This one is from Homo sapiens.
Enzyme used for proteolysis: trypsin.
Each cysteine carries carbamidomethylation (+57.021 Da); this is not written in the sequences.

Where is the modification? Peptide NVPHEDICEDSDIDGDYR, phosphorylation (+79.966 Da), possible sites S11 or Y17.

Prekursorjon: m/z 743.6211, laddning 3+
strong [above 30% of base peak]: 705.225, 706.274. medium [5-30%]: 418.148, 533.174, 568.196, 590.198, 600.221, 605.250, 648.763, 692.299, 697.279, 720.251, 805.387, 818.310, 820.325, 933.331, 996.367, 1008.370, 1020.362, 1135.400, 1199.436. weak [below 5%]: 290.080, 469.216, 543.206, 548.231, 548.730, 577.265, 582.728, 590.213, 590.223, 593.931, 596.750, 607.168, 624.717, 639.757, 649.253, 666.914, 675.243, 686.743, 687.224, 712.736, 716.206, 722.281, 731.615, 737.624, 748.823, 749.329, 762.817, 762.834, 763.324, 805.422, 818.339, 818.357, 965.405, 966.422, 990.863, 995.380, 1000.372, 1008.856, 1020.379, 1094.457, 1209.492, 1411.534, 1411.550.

Y17 accounts for y4 at 590.198, y5 at 705.225 and b12++ at 706.274, which S11 cannot do. The modification is on Y17: NVPHEDICEDSDIDGDY(+79.97)R.

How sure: 99%
Fragment annotation: y5 = 705.225 | b12++ = 706.274 | y4 = 590.198 | y6 = 818.310 | b7 = 805.387 | y7 = 933.331 | y16++ = 1008.370 | b6 = 692.299 | y3 = 533.174 | y2 = 418.148 | b10++ = 605.250 | b11++ = 648.763 | b14++ = 820.325 | y9++ = 568.196 | y8 = 1020.362 | b12-H2O++ = 697.279 | y9 = 1135.400 | b9 = 1094.457 | b12 = 1411.550 | parent-H2O+++ = 737.624 | b11-H2O++ = 639.757 | b10 = 1209.492 | y11++ = 712.736 | b8 = 965.405 | b13++ iso1 = 763.324 | y5-H2O = 687.224 | b13++ = 762.817 | internal CE = 290.080 | b5 = 577.265